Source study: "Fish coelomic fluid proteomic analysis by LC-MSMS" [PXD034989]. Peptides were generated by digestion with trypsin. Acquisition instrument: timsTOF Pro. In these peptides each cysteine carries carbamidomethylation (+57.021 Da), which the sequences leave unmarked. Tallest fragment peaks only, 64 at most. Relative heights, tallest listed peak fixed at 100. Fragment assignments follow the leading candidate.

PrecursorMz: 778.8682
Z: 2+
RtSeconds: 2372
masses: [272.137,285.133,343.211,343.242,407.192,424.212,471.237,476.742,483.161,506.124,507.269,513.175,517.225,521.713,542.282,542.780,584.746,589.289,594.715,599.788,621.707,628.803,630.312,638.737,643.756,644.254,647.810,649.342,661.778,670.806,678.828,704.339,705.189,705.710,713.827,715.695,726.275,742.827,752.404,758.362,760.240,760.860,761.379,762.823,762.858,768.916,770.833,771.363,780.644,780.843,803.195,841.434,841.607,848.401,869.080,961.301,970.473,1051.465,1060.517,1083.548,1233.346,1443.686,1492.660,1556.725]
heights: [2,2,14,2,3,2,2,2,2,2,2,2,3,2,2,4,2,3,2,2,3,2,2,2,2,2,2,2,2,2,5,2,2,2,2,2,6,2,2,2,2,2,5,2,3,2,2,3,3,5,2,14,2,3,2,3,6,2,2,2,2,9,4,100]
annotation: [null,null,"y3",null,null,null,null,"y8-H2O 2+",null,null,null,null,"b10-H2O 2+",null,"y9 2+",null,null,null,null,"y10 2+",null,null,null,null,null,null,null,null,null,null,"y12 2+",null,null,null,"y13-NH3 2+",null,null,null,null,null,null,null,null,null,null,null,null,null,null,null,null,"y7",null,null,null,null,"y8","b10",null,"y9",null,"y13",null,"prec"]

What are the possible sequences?
1. [+42.0106]-ASTGDLEPTHYPAR (secure)

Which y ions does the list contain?
y3, y7, y8, y9, y10, y12 and y13.